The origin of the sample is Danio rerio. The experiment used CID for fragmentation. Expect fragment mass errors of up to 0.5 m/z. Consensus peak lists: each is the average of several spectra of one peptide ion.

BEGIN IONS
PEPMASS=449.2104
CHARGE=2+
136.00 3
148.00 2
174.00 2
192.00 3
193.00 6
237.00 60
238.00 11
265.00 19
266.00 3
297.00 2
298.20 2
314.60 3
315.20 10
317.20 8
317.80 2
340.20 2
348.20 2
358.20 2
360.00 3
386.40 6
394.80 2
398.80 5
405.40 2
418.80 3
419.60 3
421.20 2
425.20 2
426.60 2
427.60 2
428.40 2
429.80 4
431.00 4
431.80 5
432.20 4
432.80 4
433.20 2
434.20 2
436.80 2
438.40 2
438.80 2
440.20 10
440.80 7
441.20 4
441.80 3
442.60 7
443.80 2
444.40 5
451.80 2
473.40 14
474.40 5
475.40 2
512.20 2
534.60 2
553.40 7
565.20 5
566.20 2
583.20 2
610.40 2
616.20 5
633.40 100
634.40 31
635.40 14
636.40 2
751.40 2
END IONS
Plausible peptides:
1. TYC[Carbamidomethyl]SAPAK 0.99
Modified residues: carbamidomethylation on C3
Chemical formula: C38H60N10O13S
Explained peaks:
* 315.20 = y3
* 386.40 = y4
* 473.40 = y5
* 633.40 = y6
* 317.20 = y6²⁺
* 265.00 = b2
* 425.20 = b3
* 583.20 = b5
* 565.20 = b5-H2O
* 237.00 = a2 or y5²⁺
* 440.20 = p-H2O²⁺
* 474.40 = y5 13C
* 566.20 = b5-H2O 13C
* 634.40 = y6 13C